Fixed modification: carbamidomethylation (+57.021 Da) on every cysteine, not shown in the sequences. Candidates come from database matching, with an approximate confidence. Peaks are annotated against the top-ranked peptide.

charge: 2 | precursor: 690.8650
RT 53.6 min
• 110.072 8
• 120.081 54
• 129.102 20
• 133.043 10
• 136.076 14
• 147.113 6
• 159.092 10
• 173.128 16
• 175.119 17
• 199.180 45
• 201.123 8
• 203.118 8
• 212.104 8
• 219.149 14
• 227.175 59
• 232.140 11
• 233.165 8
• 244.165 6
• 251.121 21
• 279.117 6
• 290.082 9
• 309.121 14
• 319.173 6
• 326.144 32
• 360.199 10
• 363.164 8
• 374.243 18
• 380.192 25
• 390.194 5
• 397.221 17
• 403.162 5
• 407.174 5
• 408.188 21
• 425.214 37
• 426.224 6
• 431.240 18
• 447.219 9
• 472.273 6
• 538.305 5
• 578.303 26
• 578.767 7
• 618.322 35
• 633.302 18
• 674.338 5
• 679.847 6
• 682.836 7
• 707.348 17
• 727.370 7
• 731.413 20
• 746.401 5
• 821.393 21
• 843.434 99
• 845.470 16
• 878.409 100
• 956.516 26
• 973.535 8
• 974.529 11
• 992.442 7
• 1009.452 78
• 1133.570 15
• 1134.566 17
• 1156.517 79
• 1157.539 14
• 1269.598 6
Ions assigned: y1 +K at 147.113, y3 +NE at 390.194, y4 +G at 447.219, y5 +W at 633.302, y7 +PL at 843.434, y8 +L at 956.516, b2 +[+26.0157]-QG at 212.104, b3 +N at 326.144, b4 +V at 425.214, b5 +L at 538.305, y1-H2O at 129.102, b3-NH3 at 309.121, b4-NH3 at 408.188, b6-NH3 at 618.322, b7-NH3 at 731.413, b9-H2O at 973.535, b9-NH3 at 974.529, a4 at 397.221, W immonium at 159.092
Possible identities:
#1 [+26.0157]-QGNVLPLWGNEK 0.85
#2 anything else 0.15
Theoretical neutral mass: 1379.7197 Da
Intensity explained: 32%
Bond coverage: 8 of 11
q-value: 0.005
From protein: Pre-mRNA-splicing factor 38B (PRPF38B, Q5VTL8)
Position in protein: 43-54
Organism: Homo sapiens
Measured neutral mass: 1379.715 Da
Order taken from the database: Q1-G2, P6-L7, N10-E11

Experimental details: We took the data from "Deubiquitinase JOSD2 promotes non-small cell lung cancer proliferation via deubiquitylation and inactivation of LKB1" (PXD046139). The sample comes from Homo sapiens. Recorded for this sample: material: cell lysate affinity pull-down. The enzyme used for digestion was trypsin. The instrument in this experiment was Q Exactive Plus; ions were fragmented by HCD.